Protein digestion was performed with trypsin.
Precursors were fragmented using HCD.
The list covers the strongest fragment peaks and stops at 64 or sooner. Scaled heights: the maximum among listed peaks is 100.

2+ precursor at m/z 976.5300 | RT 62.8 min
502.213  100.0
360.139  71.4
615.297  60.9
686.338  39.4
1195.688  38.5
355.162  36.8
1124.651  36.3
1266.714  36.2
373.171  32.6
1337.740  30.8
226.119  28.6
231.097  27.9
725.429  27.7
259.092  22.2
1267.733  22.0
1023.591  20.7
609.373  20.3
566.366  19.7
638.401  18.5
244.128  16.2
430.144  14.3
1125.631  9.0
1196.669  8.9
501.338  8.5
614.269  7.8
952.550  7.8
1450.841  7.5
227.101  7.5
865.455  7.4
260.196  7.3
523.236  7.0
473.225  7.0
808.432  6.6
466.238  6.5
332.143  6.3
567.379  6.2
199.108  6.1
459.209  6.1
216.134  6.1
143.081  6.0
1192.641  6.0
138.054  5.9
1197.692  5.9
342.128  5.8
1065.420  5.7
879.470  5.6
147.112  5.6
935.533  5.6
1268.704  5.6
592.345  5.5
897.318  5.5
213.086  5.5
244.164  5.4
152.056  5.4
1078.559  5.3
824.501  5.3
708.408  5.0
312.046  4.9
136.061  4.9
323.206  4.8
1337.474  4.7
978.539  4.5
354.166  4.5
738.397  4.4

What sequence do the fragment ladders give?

Precursor neutral mass is 1951.045 Da (m/z 976.5300, charge state 2+).

The y series goes from the C-terminus, and its starting value is water plus a proton (19.018):
y1 147.112: +128.094 = K
y2 260.196: +113.084 = L/I
y4 501.338: +241.142 = perhaps L/I + Q (order unknown)
y5 638.401: +137.063 = H
y6 725.429: +87.028 = S
y7 824.501: +99.072 = V
y8 952.550: +128.049 = Q
y9 1023.591: +71.041 = A
y10 1124.651: +101.060 = T
y11 1195.688: +71.037 = A
y12 1266.714: +71.026 = A
y13 1337.740: +71.026 = A
y14 1450.841: +113.101 = L/I
Last y ion to MH+: 501.21 = a gap, left open

We read the b series from the N-terminus, starting from a proton (1.007):
b ion 143.081: +142.074 = possibly A + A
b ion 244.128: +101.047 = T
b ion 373.171: +129.043 = E
b ion 502.213: +129.042 = E
b ion 615.297: +113.084 = L/I
b ion 686.338: +71.041 = A

Combined: <gap 142.074>TEELAAATAQVSH<gap 241.142>LK. These steps give only the mass of each gap. Leu and Ile weigh the same, so both are written L.

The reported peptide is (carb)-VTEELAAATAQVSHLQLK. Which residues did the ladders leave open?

(carb)-V accounts for the 142.074 gap (calc. 142.074).
LQ accounts for the 241.142 gap (calc. 241.143).
Peptide mass: 1951.037 Da (calculated).

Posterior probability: 99%
Peak annotations:
b1	143.081
y1	147.112
internal TE-H2O	213.086
a2	216.134
b2-H2O	226.119
internal TE	231.097
b2	244.128
internal EE	259.092
y2	260.196
internal TEE-H2O	342.128
b3-H2O	355.162
internal TEE	360.139
b3	373.171
internal SHLQ	466.238
internal TEEL	473.225
y4	501.338
b4	502.213
b5	615.297
y5	638.401
b6	686.338
y6-NH3	708.408
y6	725.429
y7	824.501
y8-NH3	935.533
y8	952.550
y9	1023.591
y10	1124.651
y11	1195.688
y12	1266.714
y13	1337.740
y14	1450.841